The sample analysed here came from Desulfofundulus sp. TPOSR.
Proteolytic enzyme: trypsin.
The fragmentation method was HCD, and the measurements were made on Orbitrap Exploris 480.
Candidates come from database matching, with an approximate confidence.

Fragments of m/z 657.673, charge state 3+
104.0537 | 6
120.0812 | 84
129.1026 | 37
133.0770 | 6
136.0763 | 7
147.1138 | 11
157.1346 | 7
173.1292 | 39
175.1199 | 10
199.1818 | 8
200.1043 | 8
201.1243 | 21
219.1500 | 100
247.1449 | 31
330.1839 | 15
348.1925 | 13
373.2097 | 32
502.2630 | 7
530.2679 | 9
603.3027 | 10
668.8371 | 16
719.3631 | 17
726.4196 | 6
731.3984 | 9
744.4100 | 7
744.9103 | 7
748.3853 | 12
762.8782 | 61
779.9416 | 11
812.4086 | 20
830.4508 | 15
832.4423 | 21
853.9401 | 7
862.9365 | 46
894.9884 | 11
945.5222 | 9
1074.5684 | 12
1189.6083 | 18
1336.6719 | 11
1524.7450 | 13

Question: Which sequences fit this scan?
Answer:
* FVTVSTFDEITKTEPEK 99%

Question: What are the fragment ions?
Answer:
120.0812: immonium F
129.1026: y1-H2O
147.1138: y1
173.1292: VT-CO internal
201.1243: VT internal
219.1500: a2
247.1449: b2
330.1839: b3-H2O
348.1925: b3
373.2097: y3
603.3027: y5
668.8371: y11++
719.3631: y12++
731.3984: y6
762.8782: y13++
812.4086: y14++
832.4423: y7
853.9401: y15-H2O++
862.9365: y15++
945.5222: y8
1074.5684: y9
1189.6083: y10
1336.6719: y11
1524.7450: y13

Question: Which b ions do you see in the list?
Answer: b2 and b3.

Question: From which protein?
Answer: Large ribosomal subunit protein uL2 (rplB, A0A6N7IMT9, Desulfofundulus thermobenzoicus), residues 15 to 31 (not unique: other genes encoding it, 1).

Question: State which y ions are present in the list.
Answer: y1, y3, y5, y6, y7, y8, y9, y10, y11, y12, y13, y14 and y15.

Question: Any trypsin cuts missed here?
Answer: Total missed: 1 (after K12).